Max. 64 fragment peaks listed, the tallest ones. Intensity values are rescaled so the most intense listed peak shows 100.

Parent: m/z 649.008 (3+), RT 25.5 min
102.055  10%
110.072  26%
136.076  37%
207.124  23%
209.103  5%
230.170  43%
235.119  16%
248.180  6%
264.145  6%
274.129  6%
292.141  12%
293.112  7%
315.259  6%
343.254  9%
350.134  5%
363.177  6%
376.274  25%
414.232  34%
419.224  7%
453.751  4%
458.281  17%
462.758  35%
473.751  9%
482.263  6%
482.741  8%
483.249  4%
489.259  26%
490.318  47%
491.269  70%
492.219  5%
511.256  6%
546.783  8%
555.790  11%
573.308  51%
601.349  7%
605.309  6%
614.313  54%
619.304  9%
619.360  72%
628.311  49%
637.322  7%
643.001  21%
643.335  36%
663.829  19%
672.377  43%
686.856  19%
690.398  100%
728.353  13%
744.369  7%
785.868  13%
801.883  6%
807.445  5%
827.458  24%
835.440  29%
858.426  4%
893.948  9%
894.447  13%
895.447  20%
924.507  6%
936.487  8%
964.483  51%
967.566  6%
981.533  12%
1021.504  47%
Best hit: [TMT6plex]-IDDVYEGPHAENK[TMT6plex] - 99%
Modified residues: a TMT 6/10/11-plex tag on the N-terminus and a TMT 6/10/11-plex tag on K13; Formula: C80[13C]8H135N19[15N]2O28; Intensity explained: 84%; Backbone bonds with an ion: 12 of 12; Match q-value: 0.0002; Protein: GDP-mannose 4,6-dehydratase (gmd, A0A6P1ZKI0); Protein's organism: Oceanidesulfovibrio marinus; Precursor neutral mass: 1944.002 Da; Residues the ladder does not order: none
What each peak is:
y4+: 690.40
y3+: 619.36
y7++: 491.27
b6+: 964.48
b3+: 573.31
b9++: 628.31
b7+: 1021.50
y2+: 490.32
b4+: 672.38
whole tag: 230.17
Y immonium: 136.08
p-NH3+++: 643.34
y6++: 462.76
y5++: 414.23
b5+: 835.44
H immonium: 110.07
y1+: 376.27
y5+: 827.46
PH-CO internal: 207.12
p-H2O+++: 643.00
b10++: 663.83
y10++: 686.86
b2+: 458.28
PH internal: 235.12
b11++: 728.35
GPH internal: 292.14
y7+: 981.53
y8++: 555.79
E immonium: 102.06
b9-H2O++: 619.30
b1+: 343.25
y8-H2O++: 546.78
a6+: 936.49
y9++: 637.32
YE internal: 293.11
y3-H2O+: 601.35
y11++: 744.37
GPHA internal: 363.18
y6+: 924.51
y7-H2O++: 482.26
y12++: 801.88
a1+: 315.26
a5+: 807.45
YEG internal: 350.13
HA internal: 209.10
y6-H2O++: 453.75

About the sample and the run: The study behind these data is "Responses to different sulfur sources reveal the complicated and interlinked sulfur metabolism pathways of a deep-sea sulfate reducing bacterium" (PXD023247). The sample was obtained from Oceanidesulfovibrio marinus. The protease used was trypsin. Run on Q Exactive Plus, fragmented with HCD.